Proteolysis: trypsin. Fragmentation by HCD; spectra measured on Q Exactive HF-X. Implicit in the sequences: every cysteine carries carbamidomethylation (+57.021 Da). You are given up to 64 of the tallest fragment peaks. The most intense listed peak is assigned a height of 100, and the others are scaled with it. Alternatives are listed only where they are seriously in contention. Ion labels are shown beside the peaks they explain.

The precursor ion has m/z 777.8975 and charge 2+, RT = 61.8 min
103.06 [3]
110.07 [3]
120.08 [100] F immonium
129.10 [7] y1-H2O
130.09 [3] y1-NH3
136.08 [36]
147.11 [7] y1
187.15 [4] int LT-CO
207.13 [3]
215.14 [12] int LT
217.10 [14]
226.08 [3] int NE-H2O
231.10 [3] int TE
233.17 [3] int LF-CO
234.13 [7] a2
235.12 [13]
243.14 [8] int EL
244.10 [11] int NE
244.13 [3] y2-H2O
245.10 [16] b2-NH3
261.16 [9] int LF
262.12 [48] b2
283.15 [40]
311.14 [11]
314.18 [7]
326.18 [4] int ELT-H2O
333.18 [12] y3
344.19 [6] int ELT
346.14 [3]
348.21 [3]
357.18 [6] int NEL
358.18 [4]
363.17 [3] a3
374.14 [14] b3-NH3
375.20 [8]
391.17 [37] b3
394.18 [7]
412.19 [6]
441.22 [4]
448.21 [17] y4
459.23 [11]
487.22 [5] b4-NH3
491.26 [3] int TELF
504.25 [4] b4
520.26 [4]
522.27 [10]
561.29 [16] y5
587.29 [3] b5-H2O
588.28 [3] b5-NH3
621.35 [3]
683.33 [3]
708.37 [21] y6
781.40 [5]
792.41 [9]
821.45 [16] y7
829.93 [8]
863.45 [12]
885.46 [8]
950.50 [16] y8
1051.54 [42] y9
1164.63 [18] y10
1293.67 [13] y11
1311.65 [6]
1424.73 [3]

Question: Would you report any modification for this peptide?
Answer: No reportable modification.

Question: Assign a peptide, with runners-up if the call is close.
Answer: FNELTELFLDADK
How sure: secure, 99%

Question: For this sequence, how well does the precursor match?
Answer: We calculate m/z 777.8879, so the error is +12.3 ppm.

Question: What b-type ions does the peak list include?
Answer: b2, b3 and b4.

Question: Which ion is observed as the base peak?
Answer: m/z 120.08 is due to F immonium, that is, the immonium ion of phenylalanine.

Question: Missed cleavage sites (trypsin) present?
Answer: None were missed.